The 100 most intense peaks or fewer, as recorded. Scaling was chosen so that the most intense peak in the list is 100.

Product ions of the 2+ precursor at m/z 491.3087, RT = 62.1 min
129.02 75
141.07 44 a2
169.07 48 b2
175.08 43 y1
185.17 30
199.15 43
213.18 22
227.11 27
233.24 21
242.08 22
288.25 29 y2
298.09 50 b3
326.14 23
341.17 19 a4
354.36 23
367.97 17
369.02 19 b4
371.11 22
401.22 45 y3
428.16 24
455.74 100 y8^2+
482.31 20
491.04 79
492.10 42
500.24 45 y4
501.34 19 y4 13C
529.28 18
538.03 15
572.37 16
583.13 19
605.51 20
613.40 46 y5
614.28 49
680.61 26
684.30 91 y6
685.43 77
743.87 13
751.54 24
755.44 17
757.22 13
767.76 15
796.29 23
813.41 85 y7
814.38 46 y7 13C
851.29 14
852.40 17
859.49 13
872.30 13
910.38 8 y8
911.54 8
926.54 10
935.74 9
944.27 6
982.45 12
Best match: APEALVLLR
Confidence: near certain
Molecular formula: C45H80N12O12 | Monoisotopic mass: 980.6019 Da | Precursor mass error: +1.0 ppm | Share of listed intensity explained: 44% | Species: Xenopus laevis | Precursor neutral mass: 980.603 Da | Order not shown by the fragments: none

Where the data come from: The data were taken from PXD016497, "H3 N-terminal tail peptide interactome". The sample comes from Xenopus laevis. Conditions of this sample: material: egg extract; extract: biotinylated H3.3 N-terminal tail peptide pull-down, streptavidin beads. For digestion, trypsin was used. These are HCD spectra acquired on Orbitrap Fusion. Low-resolution MS/MS; allow 0.5 m/z on fragment masses.